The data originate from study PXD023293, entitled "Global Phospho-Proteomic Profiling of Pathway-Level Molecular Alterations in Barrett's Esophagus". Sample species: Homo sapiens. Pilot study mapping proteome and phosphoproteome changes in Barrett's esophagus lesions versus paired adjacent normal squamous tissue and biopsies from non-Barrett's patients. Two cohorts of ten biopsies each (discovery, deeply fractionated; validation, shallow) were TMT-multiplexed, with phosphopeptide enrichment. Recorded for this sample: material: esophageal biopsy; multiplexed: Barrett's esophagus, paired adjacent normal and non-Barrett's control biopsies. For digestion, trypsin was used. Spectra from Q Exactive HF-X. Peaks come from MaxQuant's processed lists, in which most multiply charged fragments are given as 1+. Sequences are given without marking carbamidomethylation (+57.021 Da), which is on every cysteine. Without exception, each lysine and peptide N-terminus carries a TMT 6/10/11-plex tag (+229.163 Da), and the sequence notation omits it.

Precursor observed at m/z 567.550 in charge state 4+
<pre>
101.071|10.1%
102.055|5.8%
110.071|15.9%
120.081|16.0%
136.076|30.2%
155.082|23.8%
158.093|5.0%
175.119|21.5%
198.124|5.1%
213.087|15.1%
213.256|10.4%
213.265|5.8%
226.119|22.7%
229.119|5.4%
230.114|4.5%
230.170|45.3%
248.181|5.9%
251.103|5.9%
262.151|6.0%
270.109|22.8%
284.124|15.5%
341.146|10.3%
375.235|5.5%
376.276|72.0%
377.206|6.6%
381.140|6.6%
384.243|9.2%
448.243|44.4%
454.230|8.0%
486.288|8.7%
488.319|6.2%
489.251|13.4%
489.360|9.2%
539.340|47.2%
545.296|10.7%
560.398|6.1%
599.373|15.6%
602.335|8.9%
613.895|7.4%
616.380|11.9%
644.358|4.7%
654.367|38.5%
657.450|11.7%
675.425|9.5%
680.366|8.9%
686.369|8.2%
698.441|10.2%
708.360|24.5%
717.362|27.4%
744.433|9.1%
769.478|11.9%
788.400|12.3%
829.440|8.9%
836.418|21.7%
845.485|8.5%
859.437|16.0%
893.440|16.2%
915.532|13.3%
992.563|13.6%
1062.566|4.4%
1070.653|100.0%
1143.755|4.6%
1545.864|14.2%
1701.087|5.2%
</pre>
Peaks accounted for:
| m/z | ion |
|---|---|
| 376.276 | y1 |
| 539.340 | y2 |
| 654.367 | y3 |
| 992.563 | y7 |
| 377.206 | b1 |
| 448.243 | b2 |
| 545.296 | b3 |
| 708.360 | b4 |
| 836.418 | b5 |
| 893.440 | b6 |
| 384.243 | b2-CH4SO |
| 644.358 | b4-CH4SO |
| 829.440 | b6-CH4SO |
| 680.366 | a4 |
| 226.119 | int PGA |
| 270.109 | int GPD |
| 284.124 | int PDA |
| 341.146 | int GPDA |
| 454.230 | int PGALD |
| 101.071 | imm Q |
| 136.076 | imm Y |
| 230.170 | cleaved tag |
Peptide call: M[Oxidation]APYQGPDAVPGALDYK
Assignment confidence: 0.99
Alternatives: none
PTMs: oxidation on M1; Elemental formula: C97[13C]8H161N21[15N]2O30S; Intensity explained: 49%; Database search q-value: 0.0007; Species: Homo sapiens; Neutral mass: 2266.171 Da